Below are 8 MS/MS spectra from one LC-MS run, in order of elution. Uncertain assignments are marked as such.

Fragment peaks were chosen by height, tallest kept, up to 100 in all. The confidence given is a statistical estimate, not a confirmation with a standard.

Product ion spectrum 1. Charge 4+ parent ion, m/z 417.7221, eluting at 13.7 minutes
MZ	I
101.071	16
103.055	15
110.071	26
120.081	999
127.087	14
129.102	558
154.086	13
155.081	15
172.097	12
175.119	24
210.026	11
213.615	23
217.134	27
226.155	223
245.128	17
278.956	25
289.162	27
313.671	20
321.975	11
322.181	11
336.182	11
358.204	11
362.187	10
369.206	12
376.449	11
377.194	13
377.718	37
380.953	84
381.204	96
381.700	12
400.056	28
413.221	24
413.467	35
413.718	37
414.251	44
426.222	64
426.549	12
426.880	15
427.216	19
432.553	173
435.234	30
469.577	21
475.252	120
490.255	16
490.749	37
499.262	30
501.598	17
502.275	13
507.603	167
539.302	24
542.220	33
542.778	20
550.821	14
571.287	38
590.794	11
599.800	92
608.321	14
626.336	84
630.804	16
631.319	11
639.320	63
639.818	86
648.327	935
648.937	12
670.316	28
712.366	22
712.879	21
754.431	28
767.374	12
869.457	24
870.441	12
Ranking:
* FPKPGGSQDKSLHNR 99%
Modified residues: none | Monoisotopic mass: 1666.8540 Da | Share of listed intensity explained: 80% | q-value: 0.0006
Labelled peaks:
| m/z | ion |
|---|---|
| 175.12 | y1 |
| 289.16 | y2 |
| 426.22 | y3 |
| 213.62 | y3²⁺ |
| 539.30 | y4 |
| 626.34 | y5 |
| 313.67 | y5²⁺ |
| 754.43 | y6 |
| 377.72 | y6²⁺ |
| 869.46 | y7 |
| 435.23 | y7²⁺ |
| 499.26 | y8²⁺ |
| 542.78 | y9²⁺ |
| 362.19 | y9³⁺ |
| 571.29 | y10²⁺ |
| 599.80 | y11²⁺ |
| 648.33 | y12²⁺ |
| 432.55 | y12³⁺ |
| 712.37 | y13²⁺ |
| 475.25 | y13³⁺ |
| 507.60 | y14³⁺ |
| 380.95 | y14⁴⁺ |
| 245.13 | b2 |
| 336.18 | b7²⁺ |
| 377.19 | b11³⁺ |
| 608.32 | y5-H2O |
| 369.21 | y6-NH3²⁺ |
| 490.26 | y8-H2O²⁺ |
| 490.75 | y8-NH3²⁺ |
| 590.79 | y11-H2O²⁺ |
| 639.32 | y12-H2O²⁺ |
| 639.82 | y12-NH3²⁺ |
| 217.13 | a2 |
| 413.22 | p-H2O⁴⁺ |
| 413.47 | p-NH3⁴⁺ |
| 127.09 | int. PG-CO |
| 155.08 | int. PG |
| 226.16 | int. PK |
| 542.22 | int. PGGSQD |
| 101.07 | imm(Q) |
| 110.07 | imm(H) |
| 120.08 | imm(F) |
| 381.20 | y14⁴⁺ 13C |
| 413.72 | p-NH3⁴⁺ 13C |

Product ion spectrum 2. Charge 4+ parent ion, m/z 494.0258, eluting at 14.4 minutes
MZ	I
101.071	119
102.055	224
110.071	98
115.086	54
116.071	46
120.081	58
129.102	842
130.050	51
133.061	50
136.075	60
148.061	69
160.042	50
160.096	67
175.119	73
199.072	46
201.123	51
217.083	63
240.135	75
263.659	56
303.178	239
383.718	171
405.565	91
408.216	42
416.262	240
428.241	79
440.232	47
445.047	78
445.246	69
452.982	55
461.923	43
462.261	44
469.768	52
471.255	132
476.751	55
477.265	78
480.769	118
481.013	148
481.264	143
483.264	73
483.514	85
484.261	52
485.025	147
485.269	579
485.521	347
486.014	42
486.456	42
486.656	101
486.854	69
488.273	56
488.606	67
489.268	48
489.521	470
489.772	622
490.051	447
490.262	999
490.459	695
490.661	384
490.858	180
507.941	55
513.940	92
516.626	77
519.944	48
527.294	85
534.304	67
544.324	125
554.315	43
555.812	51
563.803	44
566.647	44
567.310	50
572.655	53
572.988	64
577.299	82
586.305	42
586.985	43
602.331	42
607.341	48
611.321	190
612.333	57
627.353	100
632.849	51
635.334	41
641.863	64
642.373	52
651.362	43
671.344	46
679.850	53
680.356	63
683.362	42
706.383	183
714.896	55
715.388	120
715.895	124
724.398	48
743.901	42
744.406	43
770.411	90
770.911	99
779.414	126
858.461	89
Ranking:
* EKTKKAERELSEQIQR 99%
Modified residues: none | Monoisotopic mass: 1972.0702 Da | Share of listed intensity explained: 30% | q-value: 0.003
Labelled peaks:
| m/z | ion |
|---|---|
| 175.12 | y1 |
| 303.18 | y2 |
| 416.26 | y3 |
| 544.32 | y4 |
| 679.85 | y11²⁺ |
| 743.90 | y12²⁺ |
| 858.46 | y14²⁺ |
| 572.66 | y14³⁺ |
| 607.34 | b10²⁺ |
| 715.39 | b12²⁺ |
| 477.27 | b12³⁺ |
| 779.41 | b13²⁺ |
| 519.94 | b13³⁺ |
| 527.29 | y4-NH3 |
| 428.24 | y7-H2O²⁺ |
| 635.33 | y10-H2O²⁺ |
| 671.34 | y11-NH3²⁺ |
| 240.14 | b2-H2O |
| 641.86 | b11-H2O²⁺ |
| 706.38 | b12-H2O²⁺ |
| 770.41 | b13-H2O²⁺ |
| 770.91 | b13-NH3²⁺ |
| 102.06 | a1 |
| 489.52 | p-H2O⁴⁺ |
| 489.77 | p-NH3⁴⁺ |
| 101.07 | imm(Q) |
| 572.99 | y14³⁺ 13C |
| 680.36 | y11²⁺ 13C |
| 715.90 | b12²⁺ 13C |
| 744.41 | y12²⁺ 13C |

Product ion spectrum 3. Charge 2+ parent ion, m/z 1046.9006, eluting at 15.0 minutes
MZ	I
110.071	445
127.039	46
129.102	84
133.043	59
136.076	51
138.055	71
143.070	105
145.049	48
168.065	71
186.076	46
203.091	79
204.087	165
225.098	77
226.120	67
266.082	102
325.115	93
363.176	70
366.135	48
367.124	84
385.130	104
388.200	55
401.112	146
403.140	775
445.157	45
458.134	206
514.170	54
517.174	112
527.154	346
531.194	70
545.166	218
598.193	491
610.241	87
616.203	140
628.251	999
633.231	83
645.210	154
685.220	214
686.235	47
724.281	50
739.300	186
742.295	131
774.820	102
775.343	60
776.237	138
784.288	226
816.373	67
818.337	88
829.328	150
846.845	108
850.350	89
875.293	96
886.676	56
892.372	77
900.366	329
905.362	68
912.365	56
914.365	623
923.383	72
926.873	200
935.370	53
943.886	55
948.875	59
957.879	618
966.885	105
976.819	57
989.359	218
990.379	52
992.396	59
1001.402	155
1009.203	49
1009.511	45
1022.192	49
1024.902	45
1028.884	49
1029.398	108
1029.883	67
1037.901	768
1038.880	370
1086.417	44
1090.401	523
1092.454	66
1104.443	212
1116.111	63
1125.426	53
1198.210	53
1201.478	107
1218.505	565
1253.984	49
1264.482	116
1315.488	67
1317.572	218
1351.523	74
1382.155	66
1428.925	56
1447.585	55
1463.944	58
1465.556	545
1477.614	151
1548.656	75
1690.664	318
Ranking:
* [-17.0265]-QEC[+57.0215]GSAC[+57.0215]VKTC[+57.0215]SNPQHSC[+57.0215] 99%
Modified residues: cyclisation to pyroglutamate on the N-terminus, carbamidomethylation on C3, carbamidomethylation on C7, carbamidomethylation on C11 and carbamidomethylation on C18 | Monoisotopic mass: 2091.7867 Da | Share of listed intensity explained: 71% | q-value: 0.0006
Labelled peaks:
| m/z | ion |
|---|---|
| 266.08 | y2 |
| 403.14 | y3 |
| 531.19 | y4 |
| 628.25 | y5 |
| 742.30 | y6 |
| 829.33 | y7 |
| 989.36 | y8 |
| 1090.40 | y9 |
| 1218.51 | y10 |
| 1317.57 | y11 |
| 1477.61 | y12 |
| 739.30 | y12²⁺ |
| 1548.66 | y13 |
| 774.82 | y13²⁺ |
| 818.34 | y14²⁺ |
| 846.85 | y15²⁺ |
| 926.87 | y16²⁺ |
| 401.11 | b3 |
| 458.13 | b4 |
| 545.17 | b5 |
| 616.20 | b6 |
| 776.24 | b7 |
| 875.29 | b8 |
| 1104.44 | b10 |
| 1264.48 | b11 |
| 1351.52 | b12 |
| 1465.56 | b13 |
| 1690.66 | b15 |
| 914.37 | b16²⁺ |
| 957.88 | b17²⁺ |
| 385.13 | y3-H2O |
| 514.17 | y4-NH3 |
| 610.24 | y5-H2O |
| 724.28 | y6-H2O |
| 1201.48 | y10-NH3 |
| 527.15 | b5-H2O |
| 598.19 | b6-H2O |
| 1086.42 | b10-H2O |
| 905.36 | b16-H2O²⁺ |
| 948.88 | b17-H2O²⁺ |
| 517.17 | a5 |
| 1037.90 | p-H2O²⁺ |
| 225.10 | int. HS |
| 226.12 | int. PQ |
| 363.18 | int. PQH |
| 388.20 | int. C[+57.0215]VK |
| 110.07 | imm(H) |
| 133.04 | imm(C(cam)) |

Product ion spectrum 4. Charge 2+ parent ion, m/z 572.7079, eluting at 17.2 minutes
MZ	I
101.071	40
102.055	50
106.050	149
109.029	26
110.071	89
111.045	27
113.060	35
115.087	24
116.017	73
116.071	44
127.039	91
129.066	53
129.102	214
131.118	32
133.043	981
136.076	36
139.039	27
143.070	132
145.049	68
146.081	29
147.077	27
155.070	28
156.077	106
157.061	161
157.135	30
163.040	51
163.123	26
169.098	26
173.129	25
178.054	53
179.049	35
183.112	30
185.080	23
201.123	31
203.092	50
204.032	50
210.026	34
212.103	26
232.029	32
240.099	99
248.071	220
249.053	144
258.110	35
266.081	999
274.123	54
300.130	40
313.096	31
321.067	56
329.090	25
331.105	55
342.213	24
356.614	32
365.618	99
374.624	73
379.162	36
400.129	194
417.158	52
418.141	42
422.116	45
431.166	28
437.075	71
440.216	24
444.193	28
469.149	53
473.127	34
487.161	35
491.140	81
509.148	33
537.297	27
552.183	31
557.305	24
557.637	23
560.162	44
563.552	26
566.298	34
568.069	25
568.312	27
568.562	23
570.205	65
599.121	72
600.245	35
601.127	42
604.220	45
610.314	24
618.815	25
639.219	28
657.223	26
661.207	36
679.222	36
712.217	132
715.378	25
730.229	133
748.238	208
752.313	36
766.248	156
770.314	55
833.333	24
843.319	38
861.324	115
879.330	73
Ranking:
* EQC[+57.0215]C[+57.0215]TSIC[+57.0215]S 99%
Modified residues: carbamidomethylation on C3, carbamidomethylation on C4 and carbamidomethylation on C8 | Monoisotopic mass: 1143.3995 Da | Share of listed intensity explained: 48% | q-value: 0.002
Labelled peaks:
| m/z | ion |
|---|---|
| 106.05 | y1 |
| 266.08 | y2 |
| 379.16 | y3 |
| 258.11 | b2 |
| 418.14 | b3 |
| 679.22 | b5 |
| 766.25 | b6 |
| 879.33 | b7 |
| 248.07 | y2-H2O |
| 240.10 | b2-H2O |
| 400.13 | b3-H2O |
| 560.16 | b4-H2O |
| 661.21 | b5-H2O |
| 748.24 | b6-H2O |
| 861.32 | b7-H2O |
| 102.06 | a1 |
| 422.12 | int. C[+57.0215]C[+57.0215]T |
| 509.15 | int. C[+57.0215]C[+57.0215]TS |
| 101.07 | imm(Q) |
| 133.04 | imm(C(cam)) |

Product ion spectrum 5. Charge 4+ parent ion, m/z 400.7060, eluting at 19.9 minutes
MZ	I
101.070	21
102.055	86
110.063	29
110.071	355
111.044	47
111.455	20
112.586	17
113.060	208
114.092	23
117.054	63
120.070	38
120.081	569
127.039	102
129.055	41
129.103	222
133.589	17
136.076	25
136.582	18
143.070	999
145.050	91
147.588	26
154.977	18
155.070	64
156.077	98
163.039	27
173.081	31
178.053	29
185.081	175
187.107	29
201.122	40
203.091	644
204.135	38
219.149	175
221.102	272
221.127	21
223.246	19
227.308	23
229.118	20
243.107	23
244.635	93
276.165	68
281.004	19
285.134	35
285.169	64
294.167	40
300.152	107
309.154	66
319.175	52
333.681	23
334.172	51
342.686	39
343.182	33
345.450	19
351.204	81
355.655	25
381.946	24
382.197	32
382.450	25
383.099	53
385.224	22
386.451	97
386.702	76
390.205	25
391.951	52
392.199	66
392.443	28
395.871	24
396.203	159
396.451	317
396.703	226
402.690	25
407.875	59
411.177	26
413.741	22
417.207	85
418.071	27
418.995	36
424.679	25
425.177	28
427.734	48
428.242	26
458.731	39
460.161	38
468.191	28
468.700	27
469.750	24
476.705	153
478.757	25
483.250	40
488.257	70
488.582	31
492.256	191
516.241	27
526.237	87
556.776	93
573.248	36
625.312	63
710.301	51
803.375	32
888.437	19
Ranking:
* HRFKDLGEEHFKG 99%
Modified residues: none | Monoisotopic mass: 1598.7954 Da | Share of listed intensity explained: 38% | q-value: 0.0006
Labelled peaks:
| m/z | ion |
|---|---|
| 204.14 | y2 |
| 351.20 | y3 |
| 488.26 | y4 |
| 244.64 | y4²⁺ |
| 309.15 | y5²⁺ |
| 803.38 | y7 |
| 458.73 | y8²⁺ |
| 516.24 | y9²⁺ |
| 294.17 | b2 |
| 147.59 | b2²⁺ |
| 285.17 | b4²⁺ |
| 342.69 | b5²⁺ |
| 427.73 | b7²⁺ |
| 492.26 | b8²⁺ |
| 556.78 | b9²⁺ |
| 625.31 | b10²⁺ |
| 417.21 | b10³⁺ |
| 187.11 | y2-NH3 |
| 334.17 | y3-NH3 |
| 300.15 | y5-H2O²⁺ |
| 276.17 | b4-H2O²⁺ |
| 333.68 | b5-H2O²⁺ |
| 483.25 | b8-H2O²⁺ |
| 396.20 | p-H2O⁴⁺ |
| 396.45 | p-NH3⁴⁺ |
| 102.06 | imm(E) |
| 110.07 | imm(H) |
| 120.08 | imm(F) |
| 396.70 | p-NH3⁴⁺ 13C |

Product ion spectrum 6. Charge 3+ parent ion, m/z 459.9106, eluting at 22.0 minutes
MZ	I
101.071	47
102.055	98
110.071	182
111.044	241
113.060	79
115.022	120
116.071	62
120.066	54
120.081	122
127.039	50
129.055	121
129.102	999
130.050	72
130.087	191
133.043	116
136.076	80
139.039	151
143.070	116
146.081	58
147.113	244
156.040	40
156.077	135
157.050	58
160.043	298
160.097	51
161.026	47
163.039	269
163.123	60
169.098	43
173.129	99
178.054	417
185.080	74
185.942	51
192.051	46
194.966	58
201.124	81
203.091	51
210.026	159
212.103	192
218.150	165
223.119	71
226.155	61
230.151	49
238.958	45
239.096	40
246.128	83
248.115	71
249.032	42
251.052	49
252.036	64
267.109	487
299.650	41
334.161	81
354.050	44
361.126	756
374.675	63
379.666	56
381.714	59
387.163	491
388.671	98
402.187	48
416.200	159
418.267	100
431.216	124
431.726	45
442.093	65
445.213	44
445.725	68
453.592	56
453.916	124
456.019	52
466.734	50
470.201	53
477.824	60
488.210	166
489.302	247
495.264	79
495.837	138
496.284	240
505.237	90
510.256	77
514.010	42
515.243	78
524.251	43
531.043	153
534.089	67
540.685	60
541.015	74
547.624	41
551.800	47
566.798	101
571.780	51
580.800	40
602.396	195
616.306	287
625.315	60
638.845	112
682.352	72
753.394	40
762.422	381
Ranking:
* RDDTKC[+57.0215]LASIAK 99%
Modified residues: carbamidomethylation on C6 | Monoisotopic mass: 1376.7082 Da | Share of listed intensity explained: 36% | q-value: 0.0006
Labelled peaks:
| m/z | ion |
|---|---|
| 147.11 | y1 |
| 218.15 | y2 |
| 418.27 | y4 |
| 489.30 | y5 |
| 602.40 | y6 |
| 762.42 | y7 |
| 381.71 | y7²⁺ |
| 496.28 | y9²⁺ |
| 387.16 | b3 |
| 488.21 | b4 |
| 616.31 | b5 |
| 388.67 | b6²⁺ |
| 445.21 | b7²⁺ |
| 524.25 | b9²⁺ |
| 129.10 | y1-H2O |
| 130.09 | y1-NH3 |
| 201.12 | y2-NH3 |
| 185.08 | b3-H2O²⁺ |
| 470.20 | b4-H2O |
| 299.65 | b5-H2O²⁺ |
| 379.67 | b6-H2O²⁺ |
| 515.24 | b9-H2O²⁺ |
| 571.78 | b10-H2O²⁺ |
| 133.04 | imm(C(cam)) |

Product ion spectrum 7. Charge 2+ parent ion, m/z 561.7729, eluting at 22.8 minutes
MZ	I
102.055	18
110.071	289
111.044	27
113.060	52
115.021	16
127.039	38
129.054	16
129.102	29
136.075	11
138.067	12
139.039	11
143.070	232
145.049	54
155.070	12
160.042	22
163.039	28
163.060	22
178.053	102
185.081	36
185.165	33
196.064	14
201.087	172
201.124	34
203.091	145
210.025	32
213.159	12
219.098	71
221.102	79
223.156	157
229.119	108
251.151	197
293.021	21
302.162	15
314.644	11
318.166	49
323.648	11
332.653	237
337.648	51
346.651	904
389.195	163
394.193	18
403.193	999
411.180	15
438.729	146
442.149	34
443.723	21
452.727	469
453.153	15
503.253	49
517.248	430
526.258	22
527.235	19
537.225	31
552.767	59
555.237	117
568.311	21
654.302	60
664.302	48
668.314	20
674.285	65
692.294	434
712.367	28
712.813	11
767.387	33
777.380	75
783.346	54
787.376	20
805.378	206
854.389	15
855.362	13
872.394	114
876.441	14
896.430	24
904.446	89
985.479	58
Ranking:
* HLC[+57.0215]GSHLVEA 99%
Modified residues: carbamidomethylation on C3 | Monoisotopic mass: 1121.5288 Da | Share of listed intensity explained: 73% | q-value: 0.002
Labelled peaks:
| m/z | ion |
|---|---|
| 219.10 | y2 |
| 318.17 | y3 |
| 568.31 | y5 |
| 712.37 | y7 |
| 872.39 | y8 |
| 985.48 | y9 |
| 251.15 | b2 |
| 411.18 | b3 |
| 555.24 | b5 |
| 692.29 | b6 |
| 346.65 | b6²⁺ |
| 805.38 | b7 |
| 403.19 | b7²⁺ |
| 904.45 | b8 |
| 452.73 | b8²⁺ |
| 517.25 | b9²⁺ |
| 201.09 | y2-H2O |
| 854.39 | y8-H2O |
| 537.23 | b5-H2O |
| 674.29 | b6-H2O |
| 337.65 | b6-H2O²⁺ |
| 443.72 | b8-H2O²⁺ |
| 223.16 | a2 |
| 664.30 | a6 |
| 777.38 | a7 |
| 552.77 | p-H2O²⁺ |
| 185.17 | int. LV-CO |
| 201.12 | int. VE-CO |
| 213.16 | int. LV |
| 229.12 | int. VE |
| 442.15 | int. C[+57.0215]GSH |
| 102.06 | imm(E) |
| 110.07 | imm(H) |

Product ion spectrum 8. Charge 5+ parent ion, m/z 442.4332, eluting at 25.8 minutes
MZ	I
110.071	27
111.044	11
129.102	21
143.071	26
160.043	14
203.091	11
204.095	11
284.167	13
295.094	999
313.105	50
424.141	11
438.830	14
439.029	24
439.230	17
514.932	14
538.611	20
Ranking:
* HKSEIAHRFKDLGEEHFK 60%
Labelled peaks:
| m/z | ion |
|---|---|
| 514.93 | y12³⁺ |
| 538.61 | y13³⁺ |
| 129.10 | y1-H2O |
| 438.83 | p-H2O⁵⁺ |
| 439.03 | p-NH3⁵⁺ |
| 110.07 | imm(H) |
| 439.23 | p-NH3⁵⁺ 13C |

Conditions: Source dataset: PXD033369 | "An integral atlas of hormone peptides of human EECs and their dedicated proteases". Origin (species): Homo sapiens. Sample conditions: genotype: CPE knockout. Enzyme field: none; sample not digested. Acquired on Orbitrap Exploris 480.